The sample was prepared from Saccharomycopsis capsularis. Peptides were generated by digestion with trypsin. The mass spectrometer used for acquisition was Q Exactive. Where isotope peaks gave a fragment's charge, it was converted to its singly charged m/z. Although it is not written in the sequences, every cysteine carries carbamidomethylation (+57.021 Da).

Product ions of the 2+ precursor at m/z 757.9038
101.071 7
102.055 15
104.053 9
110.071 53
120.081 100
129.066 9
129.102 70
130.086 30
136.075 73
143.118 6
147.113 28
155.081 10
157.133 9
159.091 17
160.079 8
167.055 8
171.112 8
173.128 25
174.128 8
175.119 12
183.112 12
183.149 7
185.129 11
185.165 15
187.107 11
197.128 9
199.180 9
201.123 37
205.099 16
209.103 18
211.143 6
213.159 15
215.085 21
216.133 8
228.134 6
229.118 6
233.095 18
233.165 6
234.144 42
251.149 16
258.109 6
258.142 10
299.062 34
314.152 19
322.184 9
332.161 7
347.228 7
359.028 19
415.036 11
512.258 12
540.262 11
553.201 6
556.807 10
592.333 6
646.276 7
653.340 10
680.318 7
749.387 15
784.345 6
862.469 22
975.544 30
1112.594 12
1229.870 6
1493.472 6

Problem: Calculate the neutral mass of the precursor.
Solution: Neutral mass = 2 × (m/z − 1.00728) = 1513.793 Da.

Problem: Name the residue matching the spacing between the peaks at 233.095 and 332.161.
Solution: Delta = 99.066; match: valine (V) (residue mass 99.068).

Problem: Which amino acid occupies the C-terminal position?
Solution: K = lysine.

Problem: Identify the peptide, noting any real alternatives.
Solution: {"MTVAHLIECLLSK": "high"}

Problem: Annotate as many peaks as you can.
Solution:
- immonium E, 102.06
- immonium M, 104.05
- immonium H, 110.07
- y1-H2O, 129.10
- y1-NH3, 130.09
- y1, 147.11
- a2, 205.10
- b2-H2O, 215.09
- y2-H2O, 216.13
- b2, 233.10
- y2, 234.14
- b3-H2O, 314.15
- AHL internal, 322.18
- b3, 332.16
- y3, 347.23
- b5, 540.26
- y9 2+, 556.81
- y10 2+, 592.33
- b6, 653.34
- y6, 749.39
- y7, 862.47
- y8, 975.54
- y9, 1112.59

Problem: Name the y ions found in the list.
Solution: y1, y2, y3, y6, y7, y8, y9 and y10.

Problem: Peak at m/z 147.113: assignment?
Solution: At m/z 147.113: y1, corresponding to the last residue (K), charge 1+.